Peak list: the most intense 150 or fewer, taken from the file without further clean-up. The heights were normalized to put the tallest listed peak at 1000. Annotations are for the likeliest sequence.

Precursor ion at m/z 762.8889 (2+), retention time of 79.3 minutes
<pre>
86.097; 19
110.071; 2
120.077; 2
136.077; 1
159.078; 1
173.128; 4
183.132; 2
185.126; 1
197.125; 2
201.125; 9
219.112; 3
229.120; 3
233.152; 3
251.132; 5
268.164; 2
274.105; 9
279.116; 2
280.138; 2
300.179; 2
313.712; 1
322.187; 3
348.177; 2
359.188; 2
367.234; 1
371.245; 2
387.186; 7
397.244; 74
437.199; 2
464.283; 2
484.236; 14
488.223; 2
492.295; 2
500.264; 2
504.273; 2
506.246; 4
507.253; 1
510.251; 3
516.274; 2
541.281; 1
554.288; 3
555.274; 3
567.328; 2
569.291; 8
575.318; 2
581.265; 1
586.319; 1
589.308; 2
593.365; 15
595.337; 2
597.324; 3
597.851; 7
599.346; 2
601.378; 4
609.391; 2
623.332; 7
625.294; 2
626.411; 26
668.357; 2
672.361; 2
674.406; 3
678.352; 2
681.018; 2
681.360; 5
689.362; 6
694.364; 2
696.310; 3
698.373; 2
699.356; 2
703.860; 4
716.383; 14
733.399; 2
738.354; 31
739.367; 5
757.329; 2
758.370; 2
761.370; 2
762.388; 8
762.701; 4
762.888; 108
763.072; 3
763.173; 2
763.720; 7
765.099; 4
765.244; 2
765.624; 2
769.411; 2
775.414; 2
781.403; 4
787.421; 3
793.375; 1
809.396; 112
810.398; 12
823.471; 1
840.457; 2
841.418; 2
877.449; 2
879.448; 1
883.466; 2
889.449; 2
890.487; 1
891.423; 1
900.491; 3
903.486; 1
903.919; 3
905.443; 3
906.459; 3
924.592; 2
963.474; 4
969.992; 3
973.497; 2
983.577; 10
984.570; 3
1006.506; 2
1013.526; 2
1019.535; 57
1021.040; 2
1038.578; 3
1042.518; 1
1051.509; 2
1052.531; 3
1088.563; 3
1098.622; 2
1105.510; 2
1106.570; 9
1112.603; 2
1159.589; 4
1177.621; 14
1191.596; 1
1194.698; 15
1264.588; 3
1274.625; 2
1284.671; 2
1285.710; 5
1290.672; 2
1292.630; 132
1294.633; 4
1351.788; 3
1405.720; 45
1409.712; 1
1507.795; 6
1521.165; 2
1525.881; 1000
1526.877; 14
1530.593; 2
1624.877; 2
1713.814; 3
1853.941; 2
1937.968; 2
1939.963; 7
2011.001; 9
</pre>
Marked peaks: 233.15 y2 +IT, 348.18 y3 +D, 506.25 y5 +SA, 716.38 y7 +PI, 787.42 y8 +A, 1274.63 y13, 322.19 b3 +LHA, 510.25 b5 +MG, 623.33 b6 +L, 738.35 b7 +D, 809.40 b8 +A, 906.46 b9 +P, 1019.54 b10 +I, 1106.57 b11 +S, 589.31 b12 2+ +A, 1292.63 b13 +D, 1405.72 b14 +I, 698.37 y7-H2O, 769.41 y8-H2O, 1088.56 b11-H2O, 1159.59 b12-H2O, 694.36 b14-H2O 2+, 595.34 a6, 781.40 a8, 762.89 precursor 2+, 274.11 internal-SAD, 387.19 internal-ISAD, 597.32 internal-PISADI, 86.10 imm(L/I), 110.07 imm(H), 507.25 y5 isotope, 810.40 b8 isotope
ID: LHAMGLDAPISADIT
Chance of being right: 0.85
PTMs: none | Mass error: -1.4 ppm | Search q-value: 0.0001 | Protein match: Lipid A export ATP-binding/permease protein MsbA (msbA, A0A5E7QUZ5) | Observed mass: 1523.763 Da

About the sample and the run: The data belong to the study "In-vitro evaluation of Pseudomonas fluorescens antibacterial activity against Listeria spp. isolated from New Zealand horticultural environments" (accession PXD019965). Organism(s): Pseudomonas fluorescens. Pseudomonas fluorescens isolates from an apple packhouse that inhibit Listeria on solid media were profiled by whole-cell lysate proteomics to compare secretion system proteins, especially the type VI secretion system, among strains. Four strains were analysed. The sample: material: cells; medium: BHI broth; time: 24 h growth; extract: whole-cell lysate, tryptic digest. Peptides were produced with trypsin as the protease. Mass spectrometer: TripleTOF 6600.